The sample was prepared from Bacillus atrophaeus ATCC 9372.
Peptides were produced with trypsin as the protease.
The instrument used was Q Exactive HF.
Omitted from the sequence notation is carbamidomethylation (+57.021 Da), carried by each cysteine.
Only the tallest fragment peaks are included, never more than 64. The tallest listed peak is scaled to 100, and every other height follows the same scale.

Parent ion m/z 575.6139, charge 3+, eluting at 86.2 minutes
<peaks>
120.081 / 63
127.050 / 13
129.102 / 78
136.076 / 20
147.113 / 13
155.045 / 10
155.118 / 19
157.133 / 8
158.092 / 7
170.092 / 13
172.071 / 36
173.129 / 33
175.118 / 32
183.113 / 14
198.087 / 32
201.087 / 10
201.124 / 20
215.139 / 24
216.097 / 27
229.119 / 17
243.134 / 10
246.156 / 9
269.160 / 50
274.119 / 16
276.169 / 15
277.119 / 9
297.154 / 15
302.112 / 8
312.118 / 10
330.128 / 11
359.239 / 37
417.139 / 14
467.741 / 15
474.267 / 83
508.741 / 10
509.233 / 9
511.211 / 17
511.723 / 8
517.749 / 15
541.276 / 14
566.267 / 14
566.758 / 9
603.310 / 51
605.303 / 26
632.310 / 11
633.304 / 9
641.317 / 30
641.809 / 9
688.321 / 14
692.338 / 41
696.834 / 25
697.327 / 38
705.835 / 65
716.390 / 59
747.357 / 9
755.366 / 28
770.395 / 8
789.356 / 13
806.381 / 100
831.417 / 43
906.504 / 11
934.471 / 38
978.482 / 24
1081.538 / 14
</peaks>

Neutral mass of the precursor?
Take the m/z, subtract 1.00728, multiply what remains by 3, and you get 1723.820 Da.

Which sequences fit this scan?
  GGTVEEAFKNSMDLAR: 99%

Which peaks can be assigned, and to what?
806.38 y7, 474.27 y4, 705.84 y12++, 120.08 imm. F, 692.34 y6, 697.33 y12-NH3++, 934.47 y8, 359.24 y3, 173.13 internal-TV-CO, 175.12 y1, 198.09 b3-H2O, 641.32 y11++, 755.37 y13++, 216.10 b3, 605.30 y5, 696.83 y12-H2O++, 201.12 internal-TV, 229.12 internal-VE, 276.17 internal-FK, 467.74 y8++, 297.15 b4-H2O, 541.28 y9++, 1081.54 y9, 183.11 internal-TV-H2O, 789.36 y7-NH3, 632.31 y11-H2O++, 330.13 internal-EEA, 312.12 internal-EEA-H2O, 508.74 b10-NH3++, 201.09 internal-EA, 246.16 y2, 158.09 y1-NH3

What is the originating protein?
Alkanal monooxygenase (BATR1942_14975, A0ABN3ZI04), residues 22 to 37.

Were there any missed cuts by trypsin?
The number of missed sites is 1: after K9.

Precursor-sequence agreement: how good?
The computed m/z is 575.6139; the error is therefore 0.0 ppm.

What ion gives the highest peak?
The ion observed at m/z 806.381 is y7. It represents the last 7 residues (NSMDLAR), charge 1+.